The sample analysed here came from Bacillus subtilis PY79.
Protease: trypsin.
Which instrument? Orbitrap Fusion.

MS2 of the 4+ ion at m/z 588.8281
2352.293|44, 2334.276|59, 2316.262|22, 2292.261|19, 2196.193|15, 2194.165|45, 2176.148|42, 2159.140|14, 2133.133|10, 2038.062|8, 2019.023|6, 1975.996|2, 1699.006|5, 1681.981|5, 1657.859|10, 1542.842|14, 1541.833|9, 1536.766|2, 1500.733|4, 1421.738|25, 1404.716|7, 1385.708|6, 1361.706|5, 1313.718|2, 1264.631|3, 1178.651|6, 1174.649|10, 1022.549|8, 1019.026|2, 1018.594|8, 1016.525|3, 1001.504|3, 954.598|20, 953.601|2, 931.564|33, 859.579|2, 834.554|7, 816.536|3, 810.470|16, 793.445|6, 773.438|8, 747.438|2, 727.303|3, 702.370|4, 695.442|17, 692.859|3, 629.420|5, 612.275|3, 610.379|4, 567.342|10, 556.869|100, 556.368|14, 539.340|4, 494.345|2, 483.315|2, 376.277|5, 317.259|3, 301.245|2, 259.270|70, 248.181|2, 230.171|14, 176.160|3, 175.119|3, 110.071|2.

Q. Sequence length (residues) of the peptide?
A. Its length is 14 residues.

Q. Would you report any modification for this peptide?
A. Yes, it carries a TMT 6/10/11-plex tag on the N-terminus, a TMT 6/10/11-plex tag on K3, deamidation on N4 and a TMT 6/10/11-plex tag on K13.

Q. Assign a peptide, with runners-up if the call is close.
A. [TMT6plex]-TQK[TMT6plex]N[Deamidated]GADRPDDYK[TMT6plex]R (confident)

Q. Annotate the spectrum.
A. 175.119 -> y1, 695.442 -> y3, 810.470 -> y4, 1022.549 -> y6, 1178.651 -> y7, 1421.738 -> y10, 1536.766 -> y11, 816.536 -> b3, 931.564 -> b4, 1174.649 -> b7, 1542.842 -> b10, 1657.859 -> b11, 793.445 -> y4-NH3, 1404.716 -> y10-NH3, 702.370 -> y10-H2O^2, 1313.718 -> b8-NH3, 2352.293 -> prec, 230.171 -> tag ion

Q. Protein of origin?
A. Uncharacterized protein YozQ (yozQ, Q7WY68), residues 2 to 15.

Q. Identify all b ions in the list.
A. b3, b4, b7, b10 and b11.